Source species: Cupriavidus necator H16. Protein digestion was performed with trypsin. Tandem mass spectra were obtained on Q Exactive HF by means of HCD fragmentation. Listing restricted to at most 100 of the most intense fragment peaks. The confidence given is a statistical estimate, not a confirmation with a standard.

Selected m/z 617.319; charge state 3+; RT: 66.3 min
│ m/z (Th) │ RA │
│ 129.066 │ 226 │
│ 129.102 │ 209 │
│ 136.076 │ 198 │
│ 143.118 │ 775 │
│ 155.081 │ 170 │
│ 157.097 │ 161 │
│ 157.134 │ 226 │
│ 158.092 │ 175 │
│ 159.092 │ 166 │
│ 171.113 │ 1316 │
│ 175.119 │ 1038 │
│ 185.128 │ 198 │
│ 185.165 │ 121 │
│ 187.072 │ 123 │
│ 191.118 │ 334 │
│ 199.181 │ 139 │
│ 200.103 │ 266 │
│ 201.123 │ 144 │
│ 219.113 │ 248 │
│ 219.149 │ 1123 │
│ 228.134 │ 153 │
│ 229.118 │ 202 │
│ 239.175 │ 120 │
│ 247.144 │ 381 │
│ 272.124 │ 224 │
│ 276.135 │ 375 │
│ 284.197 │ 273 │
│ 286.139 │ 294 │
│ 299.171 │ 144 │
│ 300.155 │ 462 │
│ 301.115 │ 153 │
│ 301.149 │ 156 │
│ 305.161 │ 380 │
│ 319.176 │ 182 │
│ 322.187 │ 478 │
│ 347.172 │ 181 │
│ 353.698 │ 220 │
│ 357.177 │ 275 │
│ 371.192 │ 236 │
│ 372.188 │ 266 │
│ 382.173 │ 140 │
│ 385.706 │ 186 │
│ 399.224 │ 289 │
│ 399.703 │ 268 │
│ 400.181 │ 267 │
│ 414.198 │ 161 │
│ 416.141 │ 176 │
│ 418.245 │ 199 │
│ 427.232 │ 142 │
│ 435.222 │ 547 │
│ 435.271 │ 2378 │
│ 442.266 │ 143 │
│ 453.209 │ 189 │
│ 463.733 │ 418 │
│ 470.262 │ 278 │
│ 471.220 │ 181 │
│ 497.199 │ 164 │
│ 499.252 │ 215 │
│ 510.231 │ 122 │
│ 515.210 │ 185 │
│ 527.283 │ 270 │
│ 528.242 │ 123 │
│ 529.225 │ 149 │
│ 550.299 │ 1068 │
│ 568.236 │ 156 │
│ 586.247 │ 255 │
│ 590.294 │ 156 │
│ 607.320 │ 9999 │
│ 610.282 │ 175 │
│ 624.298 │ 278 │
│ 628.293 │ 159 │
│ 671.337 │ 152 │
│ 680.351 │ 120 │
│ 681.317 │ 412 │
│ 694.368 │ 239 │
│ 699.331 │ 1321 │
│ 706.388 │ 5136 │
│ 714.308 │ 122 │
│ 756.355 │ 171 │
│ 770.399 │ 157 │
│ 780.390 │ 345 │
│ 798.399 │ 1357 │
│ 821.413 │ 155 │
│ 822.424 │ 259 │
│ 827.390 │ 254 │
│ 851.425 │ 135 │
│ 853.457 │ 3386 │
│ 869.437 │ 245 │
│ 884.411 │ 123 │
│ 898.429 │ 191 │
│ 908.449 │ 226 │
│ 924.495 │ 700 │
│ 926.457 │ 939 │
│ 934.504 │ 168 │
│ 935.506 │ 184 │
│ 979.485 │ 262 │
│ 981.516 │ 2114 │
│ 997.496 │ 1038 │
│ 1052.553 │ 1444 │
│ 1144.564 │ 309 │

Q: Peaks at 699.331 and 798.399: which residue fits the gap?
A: The gap comes to 99.068. The residue that fits is valine (V), residue mass 99.068.

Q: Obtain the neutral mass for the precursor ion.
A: Subtract 1.00728 from the m/z and multiply the result by 3: 1848.935 Da.

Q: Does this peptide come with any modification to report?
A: Reportable modification: yes; deamidation on N7.

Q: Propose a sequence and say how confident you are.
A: VALDAGN(+0.98)GVAGAFVGDLFR - 95%

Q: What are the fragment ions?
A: int AG = 129.066; int GV-CO = 129.102; a(2) = 143.118; int GV = 157.097; int AL-CO = 157.134; y(1)-NH3 = 158.092; b(2) = 171.113; y(1) = 175.119; int AL = 185.128; int DA = 187.072; int AF-CO = 191.118; int AGA = 200.103; int LD-CO = 201.123; int AF = 219.113; int FV-CO = 219.149; int GVA = 228.134; int LD = 229.118; int FV = 247.144; int N(+0.98)GV = 272.124; int GAF = 276.135; b(3) = 284.197; int GDL = 286.139; int VAGA = 299.171; int ALD = 300.155; int AGN(+0.98)G = 301.115; y(2)-NH3 = 305.161; y(2) = 322.187; int AGAF = 347.172; y(6) 2+ = 353.698; int LDAG = 357.177; int ALDA = 371.192; b(4) = 399.224; y(3)-NH3 = 418.245; y(7) 2+ = 427.232; y(3) = 435.271; a(5) = 442.266; b(5) = 470.262; b(6) = 527.283; y(4) = 550.299; y(5)-NH3 = 590.294; y(5) = 607.320; b(7)-H2O = 624.298; a(8) = 671.337; b(8)-H2O = 681.317; b(8) = 699.331; y(6) = 706.388; a(9) = 770.399; b(9)-H2O = 780.390; b(9) = 798.399; b(10)-H2O = 851.425; y(7) = 853.457; b(10) = 869.437; b(11)-H2O = 908.449; y(8) = 924.495; b(11) = 926.457; b(12)-H2O = 979.485; y(9) = 981.516; b(12) = 997.496; y(10) = 1052.553; b(13) = 1144.564

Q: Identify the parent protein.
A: Phosphomannomutase (manB2, Q0K7R0), residues 173 to 191.

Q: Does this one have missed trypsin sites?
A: No missed sites.

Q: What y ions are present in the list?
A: y1, y2, y3, y4, y5, y6, y7, y8, y9 and y10.

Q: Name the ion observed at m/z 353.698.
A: m/z 353.698 is identified as y(6) 2+, representing the last 6 residues (VGDLFR), charge 2+.